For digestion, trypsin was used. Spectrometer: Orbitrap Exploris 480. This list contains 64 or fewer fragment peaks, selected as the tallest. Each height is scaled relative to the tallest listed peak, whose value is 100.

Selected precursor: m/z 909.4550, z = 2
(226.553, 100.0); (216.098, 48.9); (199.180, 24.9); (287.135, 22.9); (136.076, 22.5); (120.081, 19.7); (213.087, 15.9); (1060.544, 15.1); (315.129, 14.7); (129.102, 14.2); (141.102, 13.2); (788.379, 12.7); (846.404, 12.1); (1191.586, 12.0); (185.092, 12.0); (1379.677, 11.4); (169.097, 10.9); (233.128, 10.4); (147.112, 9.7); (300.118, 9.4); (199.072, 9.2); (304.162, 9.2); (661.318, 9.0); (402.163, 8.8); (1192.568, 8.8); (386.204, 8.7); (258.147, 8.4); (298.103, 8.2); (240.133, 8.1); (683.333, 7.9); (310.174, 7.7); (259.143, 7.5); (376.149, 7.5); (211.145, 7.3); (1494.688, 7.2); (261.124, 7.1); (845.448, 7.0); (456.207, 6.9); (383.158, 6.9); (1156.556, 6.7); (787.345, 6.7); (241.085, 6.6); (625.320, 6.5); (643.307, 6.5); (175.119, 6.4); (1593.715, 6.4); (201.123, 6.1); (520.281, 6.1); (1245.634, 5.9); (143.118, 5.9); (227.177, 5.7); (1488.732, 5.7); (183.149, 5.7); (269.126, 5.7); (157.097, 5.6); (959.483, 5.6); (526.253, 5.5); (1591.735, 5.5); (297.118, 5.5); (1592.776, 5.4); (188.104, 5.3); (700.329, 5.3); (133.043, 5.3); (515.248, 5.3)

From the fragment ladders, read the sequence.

The neutral mass is 1816.895 Da for the 2+ precursor at m/z 909.4550.

y ladder (C-terminus first), start = water + proton (19.018):
y1 147.112: +128.094 = K
y 520.281: +373.169 = a gap (residues unknown)
y 683.333: +163.052 = Y
y 846.404: +163.071 = Y
y 959.483: +113.079 = L/I
y 1060.544: +101.061 = T
y 1191.586: +131.042 = M
y 1379.677: +188.091 = a gap that may be S + T (this step gives no order)
y 1494.688: +115.011 = D
y 1591.735: +97.047 = P
Gap from the last y ion to MH+: 226.17 = perhaps L/I + L/I

These singly charged ions give only part of the sequence: {226.17}PD{188.091}MTLYY{373.169}K. L stands for leucine or isoleucine, which have the same mass.

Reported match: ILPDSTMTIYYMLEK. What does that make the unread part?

226.17: IL, 226.168 by calculation
188.091: ST, 188.080 by calculation
373.169: MLE, 373.167 by calculation
Its calculated mass is 1816.899 Da, and the precursor gives 1816.895.

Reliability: 0.99
Peak annotations: y1-H2O 129.102 | Imm-Y 136.076 | y1 147.112 | a2 199.180 | b2 227.177 | y2-H2O 258.147 | int. PDS 300.118 | y4 520.281 | y5 683.333 | y6 846.404 | y7 959.483 | y8 1060.544 | y9 1191.586 | y11 1379.677 | y12 1494.688 | y13 1591.735